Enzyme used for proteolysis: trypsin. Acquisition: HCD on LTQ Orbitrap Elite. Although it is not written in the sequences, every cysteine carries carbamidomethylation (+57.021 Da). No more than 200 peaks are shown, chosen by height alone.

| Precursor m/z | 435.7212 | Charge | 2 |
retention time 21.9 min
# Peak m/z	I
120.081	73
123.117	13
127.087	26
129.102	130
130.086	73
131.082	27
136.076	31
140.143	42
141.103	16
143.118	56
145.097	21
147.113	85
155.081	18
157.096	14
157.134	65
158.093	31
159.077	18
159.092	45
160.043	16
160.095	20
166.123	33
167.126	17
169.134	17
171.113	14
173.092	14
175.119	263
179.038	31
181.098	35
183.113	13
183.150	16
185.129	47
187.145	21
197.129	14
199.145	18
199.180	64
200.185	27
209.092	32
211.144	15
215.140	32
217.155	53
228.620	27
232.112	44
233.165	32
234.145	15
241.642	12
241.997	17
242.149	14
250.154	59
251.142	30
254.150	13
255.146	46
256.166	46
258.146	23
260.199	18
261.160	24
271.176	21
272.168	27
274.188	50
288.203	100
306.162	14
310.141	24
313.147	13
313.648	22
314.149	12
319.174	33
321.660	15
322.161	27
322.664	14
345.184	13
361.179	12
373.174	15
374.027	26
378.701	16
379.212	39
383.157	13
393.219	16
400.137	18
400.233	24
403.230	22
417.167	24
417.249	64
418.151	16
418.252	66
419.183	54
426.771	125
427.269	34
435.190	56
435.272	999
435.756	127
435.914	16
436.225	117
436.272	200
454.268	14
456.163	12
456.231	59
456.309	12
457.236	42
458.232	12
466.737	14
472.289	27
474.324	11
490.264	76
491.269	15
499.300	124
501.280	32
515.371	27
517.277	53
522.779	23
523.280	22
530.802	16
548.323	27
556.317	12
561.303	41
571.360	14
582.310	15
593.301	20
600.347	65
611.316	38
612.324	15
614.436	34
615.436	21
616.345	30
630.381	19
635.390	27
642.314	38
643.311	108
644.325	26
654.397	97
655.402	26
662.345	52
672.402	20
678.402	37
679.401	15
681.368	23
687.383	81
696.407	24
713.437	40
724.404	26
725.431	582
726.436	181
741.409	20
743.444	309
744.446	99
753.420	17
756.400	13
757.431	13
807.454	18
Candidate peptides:
* [Gln->pyro-Glu]-QPTASDLR (0.90)
Formula: C36H59N11O14 | Monoisotopic mass: 869.4243 Da | Precursor error: +4.1 ppm | Bonds covered: 6 of 7 | Observed mass: 869.428 Da | Order not shown by the fragments: Q1-P2
Peak identities: [(175.119, "y1"), (288.203, "y2"), (403.230, "y3"), (490.264, "y4"), (561.303, "y5"), (662.345, "y6"), (209.092, "b2"), (310.141, "b3"), (158.093, "y1-NH3"), (271.176, "y2-NH3"), (181.098, "a2"), (491.269, "y4+i")]